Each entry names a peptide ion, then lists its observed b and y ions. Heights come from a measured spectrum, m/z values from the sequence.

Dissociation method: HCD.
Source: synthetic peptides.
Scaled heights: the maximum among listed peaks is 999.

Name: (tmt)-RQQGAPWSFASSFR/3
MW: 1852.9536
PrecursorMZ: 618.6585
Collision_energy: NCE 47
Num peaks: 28
175.119 999 y(1)+
193.639 160 b(1)++
257.669 210 b(2)++
321.698 280 b(3)++
322.187 190 y(2)+
350.209 719 b(4)++
385.727 609 b(5)++
386.271 320 b(1)+
409.219 140 y(3)+
434.254 529 b(6)++
494.238 20 y(8)++
496.251 310 y(4)+
514.330 390 b(2)+
527.293 260 b(7)++
567.289 400 y(5)+
570.809 310 b(8)++
642.388 80 b(3)+
644.343 70 b(9)++
679.862 30 b(10)++
699.410 340 b(4)+
714.357 220 y(6)+
770.447 270 b(5)+
801.389 539 y(7)+
987.468 190 y(8)+
1084.521 110 y(9)+
1140.611 30 b(8)+
1155.558 20 y(10)+
1212.580 30 y(11)+

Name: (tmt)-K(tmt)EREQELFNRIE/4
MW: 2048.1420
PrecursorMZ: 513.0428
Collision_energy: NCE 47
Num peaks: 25
148.060 370 y(1)+
261.145 140 y(2)+
291.529 170 b(3)+++
294.218 250 b(1)++
334.543 80 b(4)+++
358.739 480 b(2)++
377.229 230 b(5)+++
417.246 230 y(3)+
420.243 999 b(6)+++
457.938 250 b(7)+++
501.311 929 b(4)++
506.961 70 b(8)+++
531.289 789 y(4)+
544.975 280 b(9)+++
565.340 210 b(5)++
629.861 759 b(6)++
678.357 989 y(5)+
686.403 290 b(7)++
716.471 50 b(2)+
759.938 60 b(8)++
791.441 490 y(6)+
816.959 70 b(9)++
920.484 150 y(7)+
1048.542 60 y(8)+
1177.585 60 y(9)+

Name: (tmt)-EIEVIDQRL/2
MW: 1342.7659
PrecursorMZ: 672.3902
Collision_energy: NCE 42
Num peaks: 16
132.102 20 y(1)+
288.203 50 y(2)+
359.213 460 b(1)+
416.262 999 y(3)+
472.297 170 b(2)+
531.289 30 y(4)+
601.339 490 b(3)+
606.843 10 b(8)++
644.373 10 y(5)+
700.408 270 b(4)+
743.441 30 y(6)+
813.492 60 b(5)+
872.484 50 y(7)+
928.519 200 b(6)+
985.568 30 y(8)+
1056.578 10 b(7)+

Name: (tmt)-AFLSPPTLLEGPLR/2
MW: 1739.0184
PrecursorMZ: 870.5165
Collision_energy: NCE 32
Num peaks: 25
175.119 140 y(1)+
301.207 509 b(1)+
385.256 20 y(3)+
442.277 659 y(4)+
448.276 579 b(2)+
546.824 100 y(10)++
561.360 689 b(3)+
571.320 40 y(5)+
648.392 999 b(4)+
684.404 40 y(6)+
745.445 10 b(5)+
797.488 20 y(7)+
842.497 20 b(6)+
898.536 20 y(8)+
943.545 50 b(7)+
995.588 110 y(9)+
1056.629 70 b(8)+
1092.641 839 y(10)+
1169.713 60 b(9)+
1179.673 470 y(11)+
1292.757 210 y(12)+
1298.756 200 b(10)+
1355.777 50 b(11)+
1439.826 240 y(13)+
1565.914 30 b(13)+

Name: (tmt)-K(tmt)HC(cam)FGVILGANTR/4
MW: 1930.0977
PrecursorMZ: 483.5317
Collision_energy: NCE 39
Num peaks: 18
175.119 110 y(1)+
276.167 30 y(2)+
294.218 20 b(1)++
295.511 50 b(3)+++
344.534 30 b(4)+++
362.747 160 b(2)++
363.541 110 b(5)+++
390.210 70 y(3)+
442.762 220 b(3)++
461.247 80 y(4)+
516.297 160 b(4)++
518.268 669 y(5)+
544.807 999 b(5)++
587.428 20 b(1)+
594.342 529 b(6)++
631.352 300 y(6)+
650.884 70 b(7)++
744.436 50 y(7)+

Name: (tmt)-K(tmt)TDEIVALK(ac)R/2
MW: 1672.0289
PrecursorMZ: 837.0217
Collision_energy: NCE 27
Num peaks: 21
175.119 839 y(1)+
458.309 60 y(3)+
523.318 100 b(5)++
529.346 160 y(4)+
572.853 160 b(6)++
587.428 380 b(1)+
608.371 519 b(7)++
628.414 70 y(5)+
664.913 220 b(8)++
688.476 90 b(2)+
741.498 310 y(6)+
749.966 390 b(9)++
803.503 959 b(3)+
870.541 999 y(7)+
932.545 140 b(4)+
985.568 70 y(8)+
1045.629 170 b(5)+
1086.615 330 y(9)+
1144.698 190 b(6)+
1328.819 160 b(8)+
1498.925 260 b(9)+

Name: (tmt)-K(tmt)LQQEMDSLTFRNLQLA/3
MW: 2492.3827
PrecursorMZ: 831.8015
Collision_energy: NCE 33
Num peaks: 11
203.139 200 y(2)+
350.760 200 b(2)++
414.789 599 b(3)++
478.818 599 b(4)++
543.340 999 b(5)++
608.860 200 b(6)++
666.373 999 b(7)++
709.889 200 b(8)++
766.431 200 b(9)++
962.542 200 y(8)+
1162.658 400 y(10)+